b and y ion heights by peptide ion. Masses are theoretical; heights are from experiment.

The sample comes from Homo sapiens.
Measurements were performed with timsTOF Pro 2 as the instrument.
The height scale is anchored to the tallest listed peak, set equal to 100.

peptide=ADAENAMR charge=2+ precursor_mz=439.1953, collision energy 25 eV
306.159 24 y2
377.197 97 y3
491.239 32 y4
501.194 15 b5
620.282 54 y5
691.319 100 y6
703.272 20 b7
806.346 21 y7

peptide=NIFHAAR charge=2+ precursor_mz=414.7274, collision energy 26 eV
228.134 13 b2
246.156 18 y2
317.193 37 y3
375.203 10 b3
454.252 64 y4
583.299 18 b5
601.320 100 y5
714.405 3 y6

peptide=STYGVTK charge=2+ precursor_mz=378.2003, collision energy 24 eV
248.160 26 y2
347.229 11 y3
404.250 23 y4
409.172 2 b4
567.314 100 y5
609.288 8 b6
668.361 11 y6